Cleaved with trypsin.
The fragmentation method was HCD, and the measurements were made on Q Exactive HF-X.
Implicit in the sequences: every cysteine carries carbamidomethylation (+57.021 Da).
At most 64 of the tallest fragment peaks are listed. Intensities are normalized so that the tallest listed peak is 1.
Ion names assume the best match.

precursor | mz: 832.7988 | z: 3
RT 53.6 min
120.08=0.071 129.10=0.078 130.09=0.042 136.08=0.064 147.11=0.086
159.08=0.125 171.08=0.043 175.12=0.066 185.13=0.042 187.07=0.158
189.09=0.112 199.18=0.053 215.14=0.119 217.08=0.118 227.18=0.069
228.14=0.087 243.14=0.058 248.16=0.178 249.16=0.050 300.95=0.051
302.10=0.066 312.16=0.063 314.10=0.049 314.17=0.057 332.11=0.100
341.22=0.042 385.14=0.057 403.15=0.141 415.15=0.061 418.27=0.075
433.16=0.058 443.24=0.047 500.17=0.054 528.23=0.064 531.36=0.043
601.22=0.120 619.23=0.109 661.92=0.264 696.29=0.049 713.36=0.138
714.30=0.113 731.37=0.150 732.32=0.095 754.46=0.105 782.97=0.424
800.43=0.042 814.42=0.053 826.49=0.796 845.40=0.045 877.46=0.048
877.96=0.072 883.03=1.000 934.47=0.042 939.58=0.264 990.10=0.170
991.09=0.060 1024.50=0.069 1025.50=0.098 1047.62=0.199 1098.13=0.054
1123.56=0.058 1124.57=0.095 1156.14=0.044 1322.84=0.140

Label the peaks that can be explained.
147.11 is y1 | 248.16 is y2 | 418.27 is y4 | 531.36 is y5 | 1322.84 is y13 | 661.92 is y13^2 | 754.46 is y15^2 | 782.97 is y16^2 | 826.49 is y17^2 | 883.03 is y18^2 | 939.58 is y19^2 | 990.10 is y20^2 | 1047.62 is y21^2 | 1098.13 is y22^2 | 187.07 is b2 | 302.10 is b3 | 403.15 is b4 | 619.23 is b6 | 732.32 is b7 | 845.40 is b8 | 129.10 is y1-H2O | 130.09 is y1-NH3 | 385.14 is b4-H2O | 500.17 is b5-H2O | 601.22 is b6-H2O | 714.30 is b7-H2O | 159.08 is a2 | 189.09 is int. N(+0.98)T-CO | 199.18 is int. IL-CO | 215.14 is int. TI | 217.08 is int. N(+0.98)T | 227.18 is int. IL | 314.10 is int. N(+0.98)TD-H2O | 332.11 is int. N(+0.98)TD | 433.16 is int. N(+0.98)TDT

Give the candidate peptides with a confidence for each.
DAN(+0.98)TDTILSGGQPATGRPVLLGITK
Confidence: 0.99

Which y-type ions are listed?
y1, y2, y4, y5, y13, y15, y16, y17, y18, y19, y20, y21 and y22.

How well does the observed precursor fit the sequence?
Error in ppm: +20.6 (calculated m/z 832.7817).

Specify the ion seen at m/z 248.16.
The ion observed at m/z 248.16 is y2. It represents the last 2 residues (TK), charge 1+.

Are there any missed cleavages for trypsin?
No.